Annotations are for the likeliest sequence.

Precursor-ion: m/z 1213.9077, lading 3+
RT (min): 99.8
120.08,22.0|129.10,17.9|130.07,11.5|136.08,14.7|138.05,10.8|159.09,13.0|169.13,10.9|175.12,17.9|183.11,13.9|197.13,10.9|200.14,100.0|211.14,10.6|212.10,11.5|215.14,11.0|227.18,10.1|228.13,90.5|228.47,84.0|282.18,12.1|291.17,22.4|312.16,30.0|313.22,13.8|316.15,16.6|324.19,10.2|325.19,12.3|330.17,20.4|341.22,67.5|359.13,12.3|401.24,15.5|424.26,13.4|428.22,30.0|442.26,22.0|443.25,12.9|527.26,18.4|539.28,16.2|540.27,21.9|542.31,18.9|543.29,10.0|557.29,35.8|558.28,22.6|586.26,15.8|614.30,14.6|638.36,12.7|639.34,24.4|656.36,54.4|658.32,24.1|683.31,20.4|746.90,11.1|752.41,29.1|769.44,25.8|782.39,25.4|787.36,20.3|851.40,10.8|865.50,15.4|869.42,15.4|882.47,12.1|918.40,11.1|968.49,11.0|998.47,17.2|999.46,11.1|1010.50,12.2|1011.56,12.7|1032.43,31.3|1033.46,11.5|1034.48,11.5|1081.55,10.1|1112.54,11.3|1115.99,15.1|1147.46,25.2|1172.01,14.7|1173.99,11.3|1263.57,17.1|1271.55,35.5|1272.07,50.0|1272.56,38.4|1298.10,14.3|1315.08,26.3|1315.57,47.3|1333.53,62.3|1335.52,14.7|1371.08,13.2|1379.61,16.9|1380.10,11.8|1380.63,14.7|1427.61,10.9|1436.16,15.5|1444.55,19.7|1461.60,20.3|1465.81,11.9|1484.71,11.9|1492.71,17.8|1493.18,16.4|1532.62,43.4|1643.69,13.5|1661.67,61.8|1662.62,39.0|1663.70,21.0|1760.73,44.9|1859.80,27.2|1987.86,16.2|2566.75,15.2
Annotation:
m/z 291.17: y3
m/z 428.22: y4
m/z 658.32: y6
m/z 787.36: y7
m/z 918.40: y8
m/z 1032.43: y9
m/z 1147.46: y10
m/z 1333.53: y12
m/z 1461.60: y13
m/z 1532.62: y14
m/z 1661.67: y15
m/z 1760.73: y16
m/z 1859.80: y17
m/z 1987.86: y18
m/z 1115.99: y20^2
m/z 1271.55: y23^2
m/z 1315.08: y24^2
m/z 1379.61: y25^2
m/z 1436.16: y26^2
m/z 228.13: b2
m/z 341.22: b3
m/z 442.26: b4
m/z 557.29: b5
m/z 656.36: b6
m/z 769.44: b7
m/z 1011.56: b9
m/z 129.10: y1-H2O
m/z 1444.55: y13-NH3
m/z 1643.69: y15-H2O
m/z 1371.08: y25-NH3^2
m/z 1427.61: y26-NH3^2
m/z 324.19: b3-NH3
m/z 424.26: b4-H2O
m/z 539.28: b5-H2O
m/z 540.27: b5-NH3
m/z 638.36: b6-H2O
m/z 639.34: b6-NH3
m/z 752.41: b7-NH3
m/z 865.50: b8-NH3
m/z 200.14: a2
m/z 313.22: a3
m/z 169.13: int PV-CO
m/z 197.13: int PV
m/z 215.14: int LT
m/z 227.18: int LL
m/z 312.16: int PVD
m/z 316.15: int TDV
m/z 330.17: int LTD
m/z 359.13: int DGW
m/z 443.25: int LLTD
m/z 683.31: int PVDGWQ
m/z 159.09: W immonium
Suggested sequence: NLLTDVLLESPVDGWQVVEAQGEDNMETEHGSK (99%)
Error: -0.9 ppm
Explained intensity: 61%
Bonds covered: 24 of 32
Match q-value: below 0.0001
Observed mass: 3638.701 Da
Order taken from the database: N1-L2, P11-D13, G14-W15, G22-E23, T28-E29, G31-K33

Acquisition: The origin of the sample is Homo sapiens. The sample: strain: HEK-293T; material: nuclear extract; extract: mNeonGreen-Trap immunoprecipitation. The digestion used trypsin. Fragmentation: HCD; instrument: Orbitrap Exploris 480.